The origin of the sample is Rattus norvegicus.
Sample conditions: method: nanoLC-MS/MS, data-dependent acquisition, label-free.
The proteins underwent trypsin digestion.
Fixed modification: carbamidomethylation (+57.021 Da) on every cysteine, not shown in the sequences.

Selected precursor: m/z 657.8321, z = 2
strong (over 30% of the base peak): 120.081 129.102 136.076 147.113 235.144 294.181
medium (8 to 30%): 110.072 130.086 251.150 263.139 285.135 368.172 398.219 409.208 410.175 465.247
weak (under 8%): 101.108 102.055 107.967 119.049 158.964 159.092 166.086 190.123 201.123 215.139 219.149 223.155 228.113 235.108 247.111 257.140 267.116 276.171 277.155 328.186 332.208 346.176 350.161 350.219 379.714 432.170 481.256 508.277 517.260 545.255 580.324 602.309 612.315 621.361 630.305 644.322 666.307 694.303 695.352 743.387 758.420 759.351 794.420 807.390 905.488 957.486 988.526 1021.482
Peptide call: YVM[Oxidation]FHLVN[Deamidated]FK
Confidence: 99%
Modified residues: oxidation on M3 and deamidation on N8
Molecular formula: C64H91N13O15S
Matched intensity: 84%
Precursor neutral mass: 1313.650 Da
Order not fixed by the main ion series: Y1-V2
Peak labels:
| m/z | ion |
|---|---|
| 136.076 | imm(Y) |
| 235.144 | a2 |
| 294.181 | y2 |
| 129.102 | y1-H2O |
| 147.113 | y1 |
| 120.081 | imm(F) |
| 130.086 | y1-NH3 |
| 110.072 | imm(H) |
| 263.139 | b2 |
| 251.150 | int HL |
| 285.135 | int FH |
| 465.247 | int HLVN[Deamidated] |
| 398.219 | int FHL |
| 410.175 | b3 |
| 409.208 | y3 |
| 758.420 | y6 |
| 432.170 | int M[Oxidation]FH |
| 988.526 | y8-CH4SO |
| 508.277 | y4 |
| 621.361 | y5 |
| 223.155 | int HL-CO |
| 276.171 | y2-H2O |
| 905.488 | y7 |
| 694.303 | b5 |
| 346.176 | b3-CH4SO |
| 666.307 | a5 |
| 743.387 | b6-CH4SO |
| 957.486 | b8-CH4SO |
| 545.255 | int M[Oxidation]FHL |
| 257.140 | int FH-CO |
| 328.186 | int LVN[Deamidated] |
| 630.305 | b5-CH4SO |
| 807.390 | b6 |
| 350.219 | int HLV |
| 101.108 | imm(K) |
| 277.155 | y2-NH3 |
| 247.111 | int VM[Oxidation] |
| 379.714 | y6^2 |
| 1021.482 | b8 |